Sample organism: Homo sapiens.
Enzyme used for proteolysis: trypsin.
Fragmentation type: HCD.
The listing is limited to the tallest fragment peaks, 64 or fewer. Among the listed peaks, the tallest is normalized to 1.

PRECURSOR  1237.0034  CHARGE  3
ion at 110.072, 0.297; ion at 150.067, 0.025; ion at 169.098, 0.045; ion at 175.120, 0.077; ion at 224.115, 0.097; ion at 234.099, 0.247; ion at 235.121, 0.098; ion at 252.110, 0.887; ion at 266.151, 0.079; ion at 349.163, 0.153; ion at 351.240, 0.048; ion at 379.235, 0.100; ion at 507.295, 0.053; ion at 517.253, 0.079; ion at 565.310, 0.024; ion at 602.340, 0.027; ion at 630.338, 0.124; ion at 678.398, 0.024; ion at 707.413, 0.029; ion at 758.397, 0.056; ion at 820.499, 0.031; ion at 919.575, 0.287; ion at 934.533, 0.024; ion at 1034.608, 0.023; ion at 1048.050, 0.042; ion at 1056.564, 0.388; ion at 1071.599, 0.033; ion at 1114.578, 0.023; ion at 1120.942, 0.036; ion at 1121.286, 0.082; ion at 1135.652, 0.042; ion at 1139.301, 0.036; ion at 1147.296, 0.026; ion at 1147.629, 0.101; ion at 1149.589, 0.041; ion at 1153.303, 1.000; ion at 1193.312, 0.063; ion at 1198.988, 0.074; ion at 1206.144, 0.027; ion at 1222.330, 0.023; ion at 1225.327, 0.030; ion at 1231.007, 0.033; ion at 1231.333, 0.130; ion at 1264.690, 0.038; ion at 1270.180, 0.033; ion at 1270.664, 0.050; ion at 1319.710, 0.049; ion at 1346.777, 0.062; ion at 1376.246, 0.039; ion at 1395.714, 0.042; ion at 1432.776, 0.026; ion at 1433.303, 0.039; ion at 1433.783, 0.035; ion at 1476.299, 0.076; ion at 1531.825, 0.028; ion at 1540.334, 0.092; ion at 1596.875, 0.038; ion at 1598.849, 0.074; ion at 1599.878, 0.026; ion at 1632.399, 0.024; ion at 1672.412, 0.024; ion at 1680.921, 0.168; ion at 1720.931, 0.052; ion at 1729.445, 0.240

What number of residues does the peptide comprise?
Number of residues: 33.

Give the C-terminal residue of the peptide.
R, that is, arginine.

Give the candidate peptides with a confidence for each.
- GGHPPAIQSLINLLADNRYLTAEETDKIINYLR (0.99)

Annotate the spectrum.
* 175.12 = y1 +R
* 565.31 = y4 +NYL
* 678.40 = y5 +I
* 919.58 = y7 +KI
* 1034.61 = y8 +D
* 1135.65 = y9 +T
* 1264.69 = y10 +E
* 1056.56 = y17 2+
* 1149.59 = y19 2+ +AD
* 1206.14 = y20 2+ +L
* 1319.71 = y22 2+ +NL
* 1376.25 = y23 2+ +I
* 1432.78 = y24 2+ +L
* 1476.30 = y25 2+ +S
* 1540.33 = y26 2+ +Q
* 1596.88 = y27 2+ +I
* 1632.40 = y28 2+ +A
* 1680.92 = y29 2+ +P
* 1729.45 = y30 2+ +P
* 1153.30 = y30 3+
* 1198.99 = y31 3+ +H
* 252.11 = b3 +GGH
* 349.16 = b4 +P
* 517.25 = b6 +PA
* 630.34 = b7 +I
* 758.40 = b8 +Q
* 1071.60 = b11 +SLI
* 1395.71 = b26 2+
* 1048.05 = y17-NH3 2+
* 1531.83 = y26-NH3 2+
* 1672.41 = y29-NH3 2+
* 1720.93 = y30-NH3 2+
* 234.10 = b3-H2O
* 224.12 = a3
* 602.34 = a7
* 1231.01 = parent-H2O 3+
* 1231.33 = parent-NH3 3+
* 169.10 = int(PA)
* 235.12 = int(HP)
* 266.15 = int(PPA)
* 379.24 = int(PPAI)
* 507.30 = int(PPAIQ)
* 110.07 = imm H